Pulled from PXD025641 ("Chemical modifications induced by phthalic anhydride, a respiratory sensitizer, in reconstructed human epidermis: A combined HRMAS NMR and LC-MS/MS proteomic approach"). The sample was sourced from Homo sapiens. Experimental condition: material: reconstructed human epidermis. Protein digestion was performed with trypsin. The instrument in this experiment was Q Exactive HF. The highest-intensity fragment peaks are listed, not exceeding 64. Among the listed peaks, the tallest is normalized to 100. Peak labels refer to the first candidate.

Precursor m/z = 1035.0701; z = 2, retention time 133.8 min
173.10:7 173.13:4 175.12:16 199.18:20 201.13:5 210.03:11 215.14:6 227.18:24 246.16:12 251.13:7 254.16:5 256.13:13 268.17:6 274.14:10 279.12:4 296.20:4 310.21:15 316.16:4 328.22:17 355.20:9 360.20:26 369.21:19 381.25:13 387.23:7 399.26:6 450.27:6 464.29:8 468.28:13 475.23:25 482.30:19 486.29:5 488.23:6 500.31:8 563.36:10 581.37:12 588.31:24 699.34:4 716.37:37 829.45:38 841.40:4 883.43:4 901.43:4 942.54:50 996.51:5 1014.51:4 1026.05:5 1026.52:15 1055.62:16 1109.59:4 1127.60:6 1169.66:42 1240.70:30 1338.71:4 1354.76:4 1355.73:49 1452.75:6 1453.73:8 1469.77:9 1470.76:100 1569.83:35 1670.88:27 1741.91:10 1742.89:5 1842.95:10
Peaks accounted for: 246.16 [y2], 274.14 [internal TAT], 310.21 [b3-H2O], 328.22 [b3], 360.20 [y3], 381.25 [b4-H2O], 399.26 [b4], 475.23 [y4], 482.30 [b5-H2O], 500.31 [b5], 581.37 [b6-H2O], 588.31 [y5], 699.34 [y6-NH3], 716.37 [y6], 829.45 [y7], 942.54 [y8], 996.51 [b10-H2O], 1014.51 [b10], 1026.05 [precursor-H2O++], 1055.62 [y9], 1109.59 [b11-H2O], 1127.60 [b11], 1169.66 [y10], 1338.71 [y12-NH3], 1355.73 [y12], 1452.75 [y13-H2O], 1453.73 [y13-NH3], 1470.76 [y13], 1569.83 [y14], 1670.88 [y15], 1741.91 [y16], 1842.95 [y17]
Top hit: ILTATVDN(+0.98)ANILLQIDNAR
Probability correct: 0.99
Theoretical neutral mass: 2068.1164 Da; Matched intensity: 69%; Backbone bonds with an ion: 15 of 18; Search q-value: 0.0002; Organism: Homo sapiens; Residues the ladder does not order: N8-A9, A18-R19